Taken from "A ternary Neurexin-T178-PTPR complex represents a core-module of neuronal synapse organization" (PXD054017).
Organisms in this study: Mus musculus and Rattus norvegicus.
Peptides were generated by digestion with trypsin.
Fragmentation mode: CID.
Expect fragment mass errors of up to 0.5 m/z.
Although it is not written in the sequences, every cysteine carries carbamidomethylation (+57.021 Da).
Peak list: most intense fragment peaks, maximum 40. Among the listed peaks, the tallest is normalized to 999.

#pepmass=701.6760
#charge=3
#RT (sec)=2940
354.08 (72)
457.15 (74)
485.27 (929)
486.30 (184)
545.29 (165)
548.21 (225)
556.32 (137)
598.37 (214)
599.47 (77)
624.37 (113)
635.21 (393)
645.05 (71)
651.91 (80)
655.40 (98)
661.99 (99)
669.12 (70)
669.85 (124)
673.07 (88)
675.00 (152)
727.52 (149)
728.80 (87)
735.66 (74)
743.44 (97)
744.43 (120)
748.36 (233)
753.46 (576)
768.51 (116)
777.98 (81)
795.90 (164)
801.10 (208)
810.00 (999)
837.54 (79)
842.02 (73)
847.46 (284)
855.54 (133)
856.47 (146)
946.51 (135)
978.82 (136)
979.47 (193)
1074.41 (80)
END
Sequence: KIM(ox)GVEEADEEEEIPQLK (90%)
Formula: C89H147N21O35S | Monoisotopic mass: 2102.0089 Da | Error: -1.3 ppm | Explained intensity: 51% | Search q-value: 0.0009 | Protein's organism: Mus musculus | Neutral mass: 2102.006 Da
Ion assignments: 485.27: y(4), 486.30: y(4) 13C, 545.29: b(5), 598.37: y(5), 599.47: y(5) 13C, 624.37: b(11)^2, 727.52: y(6), 744.43: b(13)-H2O^2, 753.46: b(13)^2, 810.00: b(14)^2, 856.47: y(7), 978.82: b(17)^2 or y(17)-H2O^2